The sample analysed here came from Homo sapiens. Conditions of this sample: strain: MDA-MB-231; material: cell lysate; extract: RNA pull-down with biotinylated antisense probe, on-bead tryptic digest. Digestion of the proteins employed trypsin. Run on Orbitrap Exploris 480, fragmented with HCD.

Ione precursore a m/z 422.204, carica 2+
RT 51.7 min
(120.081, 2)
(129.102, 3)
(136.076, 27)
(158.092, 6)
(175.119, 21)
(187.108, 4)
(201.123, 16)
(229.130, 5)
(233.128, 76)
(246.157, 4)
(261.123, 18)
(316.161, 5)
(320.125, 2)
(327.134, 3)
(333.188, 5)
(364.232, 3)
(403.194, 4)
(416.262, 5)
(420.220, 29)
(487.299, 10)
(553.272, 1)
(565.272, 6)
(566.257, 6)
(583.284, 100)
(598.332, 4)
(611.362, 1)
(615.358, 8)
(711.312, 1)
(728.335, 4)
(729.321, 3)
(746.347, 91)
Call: PYYSSAR, confident
Chemical formula: C38H54N10O12; Bond coverage: 6 of 6; Protein: Methylcrotonoyl-CoA carboxylase beta chain, mitochondrial (MCCC2, Q9HCC0); Neutral mass: 842.393 Da; Termini: one end was not made by the enzyme
Ion assignments: y1 175.12, y2 246.16, y3 333.19, y4 420.22, y5 583.28, y6 746.35, b2 261.12, y1-17 158.09, y2-17 229.13, y3-17 316.16, y4-17 403.19, y5-18 565.27, y5-17 566.26, y6-18 728.34, y6-17 729.32, a2 233.13, internal-YY 327.13, imm Y 136.08